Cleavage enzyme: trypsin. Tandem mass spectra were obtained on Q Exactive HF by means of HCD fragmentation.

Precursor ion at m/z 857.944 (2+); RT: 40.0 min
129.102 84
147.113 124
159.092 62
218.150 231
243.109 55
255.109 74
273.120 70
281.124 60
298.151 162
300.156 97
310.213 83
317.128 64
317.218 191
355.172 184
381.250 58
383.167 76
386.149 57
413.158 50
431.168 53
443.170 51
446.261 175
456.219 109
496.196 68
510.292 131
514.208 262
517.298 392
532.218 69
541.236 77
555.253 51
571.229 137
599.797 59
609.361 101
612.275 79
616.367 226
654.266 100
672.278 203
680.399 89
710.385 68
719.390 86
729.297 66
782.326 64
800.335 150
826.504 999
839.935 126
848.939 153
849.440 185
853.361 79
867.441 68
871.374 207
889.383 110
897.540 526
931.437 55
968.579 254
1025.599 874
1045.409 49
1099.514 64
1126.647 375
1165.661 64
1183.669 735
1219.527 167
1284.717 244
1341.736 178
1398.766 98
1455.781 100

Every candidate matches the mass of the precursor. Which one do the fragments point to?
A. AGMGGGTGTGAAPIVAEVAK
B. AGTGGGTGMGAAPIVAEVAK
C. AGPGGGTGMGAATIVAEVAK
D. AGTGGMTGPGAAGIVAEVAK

Answer: A

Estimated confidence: 0.99
Assignments: 129.102 y1-H2O | 147.113 y1 | 218.150 y2 | 273.120 int GGGT | 300.156 int VAE | 310.213 int PIV | 317.128 b4 | 317.218 y3 | 381.250 int APIV | 413.158 b6-H2O | 431.168 b6 | 446.261 y4 | 510.292 int PIVAE | 514.208 b7-H2O | 517.298 y5 | 532.218 b7 | 571.229 b8-H2O | 609.361 int PIVAEV | 616.367 y6 | 672.278 b9-H2O | 719.390 y17-H2O(2+) | 729.297 b10-H2O | 800.335 b11-H2O | 826.504 y8 | 848.939 prec-H2O(2+) | 849.440 prec-H2O(2+) 13C | 871.374 b12-H2O | 889.383 b12 | 897.540 y9 | 968.579 y10 | 1025.599 y11 | 1099.514 b14 | 1126.647 y12 | 1165.661 y13-H2O | 1183.669 y13 | 1284.717 y14 | 1341.736 y15 | 1398.766 y16 | 1455.781 y17